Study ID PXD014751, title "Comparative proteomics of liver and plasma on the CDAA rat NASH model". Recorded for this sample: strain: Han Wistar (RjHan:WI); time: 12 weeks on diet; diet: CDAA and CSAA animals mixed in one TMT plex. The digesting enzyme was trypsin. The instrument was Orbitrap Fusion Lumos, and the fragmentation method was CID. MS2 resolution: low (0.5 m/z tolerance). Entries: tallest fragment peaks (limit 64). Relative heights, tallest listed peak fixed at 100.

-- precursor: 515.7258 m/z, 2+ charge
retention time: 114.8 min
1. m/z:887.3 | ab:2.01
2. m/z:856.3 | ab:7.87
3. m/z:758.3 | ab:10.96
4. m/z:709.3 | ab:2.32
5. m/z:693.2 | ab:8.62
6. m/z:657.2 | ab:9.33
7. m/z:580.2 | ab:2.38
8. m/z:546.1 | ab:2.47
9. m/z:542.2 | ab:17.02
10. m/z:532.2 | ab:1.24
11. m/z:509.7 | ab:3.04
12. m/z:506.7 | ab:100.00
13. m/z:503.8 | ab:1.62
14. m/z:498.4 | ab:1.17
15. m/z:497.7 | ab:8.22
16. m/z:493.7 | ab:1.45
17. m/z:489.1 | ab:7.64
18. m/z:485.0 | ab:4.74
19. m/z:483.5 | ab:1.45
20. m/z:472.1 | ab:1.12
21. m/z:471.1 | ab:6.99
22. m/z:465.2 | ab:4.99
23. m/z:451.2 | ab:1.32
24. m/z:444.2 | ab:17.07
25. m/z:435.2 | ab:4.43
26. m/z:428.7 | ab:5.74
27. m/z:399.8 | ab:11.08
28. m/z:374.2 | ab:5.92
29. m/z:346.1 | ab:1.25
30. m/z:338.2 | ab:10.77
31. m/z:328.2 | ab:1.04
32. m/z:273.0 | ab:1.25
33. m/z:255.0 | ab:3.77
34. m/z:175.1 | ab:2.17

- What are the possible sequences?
  1) (+42.01)-TETDGFYR [very strong]

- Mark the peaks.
  506.7 (parent-H2O²⁺); 444.2 (y7²⁺); 542.2 (y4); 758.3 (y6); 338.2 (y2); 657.2 (y5); 693.2 (b6); 856.3 (b7); 489.1 (b4); 471.1 (b4-H2O); 374.2 (b3); 435.2 (y7-H2O²⁺); 255.0 (b2-H2O); 546.1 (b5); 175.1 (y1); 887.3 (y7); 273.0 (b2); 346.1 (a3)

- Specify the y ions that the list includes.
  y1, y2, y4, y5, y6 and y7.

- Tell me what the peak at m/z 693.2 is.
  The signal at m/z 693.2 is annotated b6: the first 6 residues (TETDGF), charge 1+.

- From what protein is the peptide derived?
  Caspase-6 (Casp6, O35397), residues 2 to 9.

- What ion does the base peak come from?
  Peak m/z 506.7 -> parent-H2O²⁺: the whole peptide after loss of water.